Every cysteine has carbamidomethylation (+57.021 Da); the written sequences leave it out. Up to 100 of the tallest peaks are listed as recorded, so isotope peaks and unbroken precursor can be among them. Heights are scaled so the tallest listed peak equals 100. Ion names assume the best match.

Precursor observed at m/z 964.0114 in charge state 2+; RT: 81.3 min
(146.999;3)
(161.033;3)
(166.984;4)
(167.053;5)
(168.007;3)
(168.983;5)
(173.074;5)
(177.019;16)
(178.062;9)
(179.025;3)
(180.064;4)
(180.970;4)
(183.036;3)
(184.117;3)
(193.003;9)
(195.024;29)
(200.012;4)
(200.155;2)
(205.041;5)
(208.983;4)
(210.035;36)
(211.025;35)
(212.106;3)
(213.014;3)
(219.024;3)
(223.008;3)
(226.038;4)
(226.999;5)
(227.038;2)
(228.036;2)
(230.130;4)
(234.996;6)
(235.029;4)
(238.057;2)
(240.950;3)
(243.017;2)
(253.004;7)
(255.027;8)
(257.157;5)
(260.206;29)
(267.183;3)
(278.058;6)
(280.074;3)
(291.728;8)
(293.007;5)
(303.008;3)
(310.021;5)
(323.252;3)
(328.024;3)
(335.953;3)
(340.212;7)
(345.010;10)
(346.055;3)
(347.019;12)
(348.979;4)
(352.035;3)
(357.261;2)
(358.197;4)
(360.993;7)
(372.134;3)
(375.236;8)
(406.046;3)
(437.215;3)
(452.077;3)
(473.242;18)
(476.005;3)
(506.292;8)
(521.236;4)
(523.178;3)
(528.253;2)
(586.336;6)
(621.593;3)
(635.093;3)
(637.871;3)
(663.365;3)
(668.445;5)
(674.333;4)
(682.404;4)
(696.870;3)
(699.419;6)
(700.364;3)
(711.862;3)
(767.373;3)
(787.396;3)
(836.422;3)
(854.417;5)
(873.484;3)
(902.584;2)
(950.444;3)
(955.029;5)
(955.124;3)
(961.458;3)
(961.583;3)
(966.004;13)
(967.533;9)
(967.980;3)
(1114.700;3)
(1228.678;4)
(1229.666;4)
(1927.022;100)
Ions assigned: {"260.206": "y2", "375.236": "y3", "767.373": "y6", "854.417": "y7", "967.533": "y8", "257.157": "b3", "358.197": "b4", "473.242": "b5", "586.336": "b6", "699.419": "b7", "637.871": "b12++", "836.422": "y7-H2O", "950.444": "y8-NH3", "340.212": "b4-H2O", "682.404": "b7-NH3", "955.029": "p-H2O++", "1927.022": "p"}
Hits:
1. KAGTDLLNFLSNFMDLK [90%]
Molecular formula: C87H139N21O26S
Matched intensity: 33%
Bond coverage: 11 of 16
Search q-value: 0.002
Protein match: Apolipoprotein A-II (APOA2, E2RAK7)
Residues: 78-94
Neutral mass: 1926.008 Da
Residues whose order the peaks leave open: K1-G3, N8-F9, F13-M14, L16-K17

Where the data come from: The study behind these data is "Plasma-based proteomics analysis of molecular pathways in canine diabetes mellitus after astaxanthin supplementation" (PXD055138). Organism(s): Canis lupus familiaris. Sample conditions: material: blood plasma (pooled within group); health: diabetes mellitus; time: day 0; method: nano-LC C18, positive mode, Q-TOF compact, label-free. Protease: trypsin.